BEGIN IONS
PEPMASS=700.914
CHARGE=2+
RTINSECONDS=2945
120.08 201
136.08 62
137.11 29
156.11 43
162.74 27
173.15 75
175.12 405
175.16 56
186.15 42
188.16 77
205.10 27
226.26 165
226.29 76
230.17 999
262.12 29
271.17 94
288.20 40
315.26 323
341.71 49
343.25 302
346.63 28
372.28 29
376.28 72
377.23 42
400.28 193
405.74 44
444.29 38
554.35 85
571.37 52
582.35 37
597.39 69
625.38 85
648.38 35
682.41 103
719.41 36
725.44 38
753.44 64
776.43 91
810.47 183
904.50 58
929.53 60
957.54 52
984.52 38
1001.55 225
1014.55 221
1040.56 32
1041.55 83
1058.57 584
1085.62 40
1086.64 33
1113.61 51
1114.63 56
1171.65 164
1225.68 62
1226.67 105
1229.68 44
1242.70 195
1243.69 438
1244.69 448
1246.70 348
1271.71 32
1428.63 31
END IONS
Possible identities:
* [TMT6plex]-LGPGAGAGFGVLR: secure, 99%
PTMs: a TMT 6/10/11-plex tag on the N-terminus
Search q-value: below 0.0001
Protein match: PHD finger protein 23 (PHF23, Q9BUL5)
Protein's organism: Homo sapiens
Marked peaks:
- 175.12: y1
- 288.20: y2
- 444.29: y4
- 648.38: y6
- 719.41: y7
- 776.43: y8
- 904.50: y10
- 1001.55: y11
- 1058.57: y12
- 343.25: b1
- 400.28: b2
- 554.35: b4
- 625.38: b5
- 682.41: b6
- 753.44: b7
- 810.47: b8
- 957.54: b9
- 1014.55: b10
- 1113.61: b11
- 271.17: y2-NH3
- 984.52: y11-NH3
- 1041.55: y12-NH3
- 315.26: a1
- 372.28: a2
- 597.39: a5
- 929.53: a9
- 1085.62: a11
- 205.10: GF internal
- 262.12: GFG internal
- 120.08: immonium F
- 230.17: cleaved tag
- 1114.63: b11 iso1

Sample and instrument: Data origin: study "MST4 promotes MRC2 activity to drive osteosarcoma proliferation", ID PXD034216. Organism: Homo sapiens. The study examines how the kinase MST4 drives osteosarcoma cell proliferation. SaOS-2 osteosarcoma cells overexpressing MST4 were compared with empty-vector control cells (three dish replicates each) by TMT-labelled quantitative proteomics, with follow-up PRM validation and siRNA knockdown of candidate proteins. Sample conditions: strain: SaOS-2; material: osteosarcoma cells; tmt mix: MST4 overexpression and empty vector control, three replicates each. Enzyme: trypsin. Recorded with HCD fragmentation (instrument: Orbitrap Fusion).